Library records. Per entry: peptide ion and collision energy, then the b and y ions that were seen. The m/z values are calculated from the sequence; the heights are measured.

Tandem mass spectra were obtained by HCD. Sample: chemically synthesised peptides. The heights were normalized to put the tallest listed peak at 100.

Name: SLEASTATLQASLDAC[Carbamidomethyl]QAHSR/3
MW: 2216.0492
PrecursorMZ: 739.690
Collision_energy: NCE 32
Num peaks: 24
175.119 58 y1+
201.123 100 b2+
262.151 20 y2+
330.166 44 b3+
399.210 25 y3+
401.203 22 b4+
415.190 9 y7++
470.247 42 y4+
572.762 5 y10++
598.306 13 y5+
660.320 2 b7+
672.310 11 y12++
728.852 13 y13++
758.336 8 y6+
779.376 35 y14++
829.373 29 y7+
865.418 15 y16++
874.452 2 b9+
908.934 7 y17++
1008.974 30 y19++
1065.516 2 y20++
1144.516 30 y10+
1215.553 27 y11+
1343.612 8 y12+

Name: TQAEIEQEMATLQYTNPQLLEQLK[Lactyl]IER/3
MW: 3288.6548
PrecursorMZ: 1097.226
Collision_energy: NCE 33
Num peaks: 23
175.119 30 y1+
230.114 32 b2+
301.151 19 b3+
304.162 23 y2+
417.246 25 y3+
430.193 20 b4+
543.277 11 b5+
617.362 29 y4+
672.320 9 b6+
719.917 31 y11++
730.446 11 y5+
858.504 24 y6+
929.421 23 b8+
987.547 50 y7+
1060.462 7 b9+
1100.631 65 y8+
1213.715 40 y9+
1232.546 7 b11+
1341.774 8 y10+
1438.826 100 y11+
1552.869 15 y12+
1653.917 16 y13+
1816.980 9 y14+

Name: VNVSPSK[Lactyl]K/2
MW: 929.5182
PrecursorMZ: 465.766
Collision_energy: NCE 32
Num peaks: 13
147.113 19 y1+
214.119 100 b2+
266.160 7 y4++
309.676 3 y5++
313.187 20 b3+
347.229 14 y2+
434.261 14 y3+
497.272 4 b5+
531.314 84 y4+
618.346 80 y5+
717.414 58 y6+
784.420 3 b7+
831.457 30 y7+

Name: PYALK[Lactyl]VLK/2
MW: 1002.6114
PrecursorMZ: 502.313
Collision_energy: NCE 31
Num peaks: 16
147.113 44 y1+
260.197 15 y2+
261.123 30 b2+
323.184 9 b5++
332.160 22 b3+
359.265 13 y3+
372.718 1 b6++
429.260 1 b7++
445.245 10 b4+
559.381 13 y4+
645.361 13 b5+
672.465 23 y5+
743.503 100 y6+
744.429 12 b6+
857.513 1 b7+
906.566 58 y7+

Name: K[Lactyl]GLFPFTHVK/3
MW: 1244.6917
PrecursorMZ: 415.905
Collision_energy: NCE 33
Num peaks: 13
147.113 8 y1+
192.124 2 y3++
242.648 2 y4++
246.181 11 y2+
258.145 37 b2+
364.708 10 y6++
371.229 100 b3+
383.240 15 y3+
484.288 25 y4+
518.297 20 b4+
615.350 4 b5+
631.356 21 y5+
728.409 16 y6+

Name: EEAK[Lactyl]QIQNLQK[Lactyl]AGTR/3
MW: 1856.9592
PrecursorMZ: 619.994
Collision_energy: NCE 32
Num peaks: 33
175.119 22 y1+
259.092 12 b2+
265.626 1 b4++
276.167 7 y2+
302.674 13 y5++
329.656 7 b5++
333.188 50 y3+
366.704 8 y6++
386.198 8 b6++
404.225 76 y4+
423.246 5 y7++
450.227 10 b7++
480.267 2 y8++
530.246 14 b4+
544.296 2 y9++
600.838 1 y10++
604.341 87 y5+
658.304 28 b5+
664.868 1 y11++
727.878 2 b11++
732.400 100 y6+
764.926 1 y12++
771.388 18 b6+
791.907 1 b13++
845.484 29 y7+
899.447 7 b7+
959.527 50 y8+
1013.490 6 b8+
1087.585 8 y9+
1126.574 3 b9+
1200.670 1 y10+
1254.632 1 b10+
1328.728 1 y11+

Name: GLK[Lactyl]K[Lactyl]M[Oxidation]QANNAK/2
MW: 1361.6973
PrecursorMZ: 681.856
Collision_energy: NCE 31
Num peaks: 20
147.113 41 y1+
171.113 26 b2+
218.150 53 y2+
332.193 34 y3+
371.229 100 b3+
446.236 32 y4+
459.242 1 b7++
496.745 7 y8++
516.263 2 b8++
517.273 25 y5+
571.345 12 b4+
596.803 72 y9++
645.331 44 y6+
718.380 5 b5+
792.367 84 y7+
846.439 1 b6+
992.483 78 y8+
1145.562 5 b9+
1192.599 10 y9+
1216.599 2 b10+

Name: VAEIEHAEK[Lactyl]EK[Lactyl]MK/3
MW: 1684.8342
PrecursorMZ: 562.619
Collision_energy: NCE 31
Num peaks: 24
147.113 24 y1+
171.113 61 b2+
278.153 19 y2+
300.155 10 b3+
340.174 1 b6++
404.218 2 y5++
413.239 1 b4+
478.269 13 y3+
572.787 42 y8++
607.312 8 y4+
637.308 16 y9++
679.341 2 b6+
693.850 24 y10++
750.378 11 b7+
758.372 59 y11++
793.890 100 y12++
807.428 12 y5+
879.421 2 b8+
936.471 19 y6+
1007.508 32 y7+
1144.567 12 y8+
1208.579 1 b10+
1273.609 6 y9+
1386.693 1 y10+

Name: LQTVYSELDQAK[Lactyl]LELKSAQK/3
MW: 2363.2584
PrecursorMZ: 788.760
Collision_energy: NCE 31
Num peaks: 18
147.113 35 y1+
242.150 95 b2+
275.171 20 y2+
343.198 25 b3+
346.208 19 y3+
402.235 3 y7++
433.241 1 y4+
442.266 20 b4+
558.835 4 y9++
605.329 27 b5+
692.361 42 b6+
821.404 100 b7+
880.475 7 y15++
934.488 45 b8+
1045.554 2 b18++
1049.515 5 b9+
1177.573 4 b10+
1248.611 4 b11+

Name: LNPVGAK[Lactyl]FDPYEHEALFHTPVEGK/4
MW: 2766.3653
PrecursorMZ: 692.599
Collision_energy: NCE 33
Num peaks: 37
147.113 16 y1+
204.134 40 y2+
228.134 80 b2+
265.153 4 y5++
325.187 28 b3+
333.177 22 y3+
384.206 10 y7++
432.245 8 y4+
457.740 4 y8++
529.298 100 y5+
549.801 6 y10++
585.290 17 y15+++
630.346 46 y6+
682.852 12 y12++
702.346 9 b12++
739.360 9 y18+++
747.373 11 y13++
767.405 19 y7+
782.046 7 y20+++
812.406 5 b21+++
828.904 9 y14++
847.420 6 y22+++
870.915 4 b15++
877.431 83 y15++
914.473 20 y8+
927.457 5 b16++
934.944 25 y16++
1008.479 35 y17++
1027.557 10 y9+
1098.594 19 y10+
1108.537 10 y18++
1144.055 4 y19++
1172.566 16 y20++
1222.100 6 y21++
1227.637 14 y11+
1364.696 11 y12+
1753.854 4 y15+

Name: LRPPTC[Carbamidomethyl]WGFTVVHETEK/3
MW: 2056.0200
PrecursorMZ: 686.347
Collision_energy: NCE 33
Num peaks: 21
147.113 61 y1+
270.192 40 b2+
322.156 100 y5++
377.203 13 y3+
484.742 22 b8++
506.246 21 y4+
558.276 15 b9++
565.346 16 b5+
643.305 59 y5+
725.376 43 b6+
742.373 67 y6+
841.441 33 y7+
891.443 23 b15++
894.425 40 y15++
911.456 15 b7+
942.489 73 y8+
968.477 69 b8+
1089.557 15 y9+
1115.546 23 b9+
1146.579 51 y10+
1216.593 15 b10+

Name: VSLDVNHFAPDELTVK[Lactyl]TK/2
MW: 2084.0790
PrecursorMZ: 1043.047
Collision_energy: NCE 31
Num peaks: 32
147.113 19 y1+
187.108 37 b2+
248.160 40 y2+
300.192 16 b3+
415.219 33 b4+
448.277 86 y3+
514.287 6 b5+
547.345 24 y4+
628.330 8 b6+
648.393 17 y5+
662.812 10 b12++
719.354 3 b13++
729.385 15 y12++
761.477 9 y6+
765.389 52 b7+
835.941 38 y14++
890.519 3 y7+
893.455 9 y15++
912.457 80 b8+
919.470 14 b16++
949.997 17 y16++
983.495 74 b9+
1080.547 2 b10+
1102.599 100 y9+
1173.636 56 y10+
1195.574 8 b11+
1320.705 53 y11+
1437.701 10 b13+
1538.749 13 b14+
1571.806 2 y13+
1637.817 19 b15+
1837.933 3 b16+

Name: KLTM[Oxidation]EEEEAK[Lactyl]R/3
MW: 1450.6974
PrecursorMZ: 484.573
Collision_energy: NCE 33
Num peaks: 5
175.119 56 y1+
375.235 12 y2+
446.272 45 y3+
575.315 63 y4+
704.357 100 y5+

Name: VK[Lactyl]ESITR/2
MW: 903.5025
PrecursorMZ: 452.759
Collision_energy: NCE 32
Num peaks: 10
175.119 17 y1+
276.167 7 y2+
300.192 22 b2+
389.251 4 y3+
403.224 17 y6++
429.234 5 b3+
476.283 25 y4+
516.266 2 b4+
605.325 100 y5+
805.441 39 y6+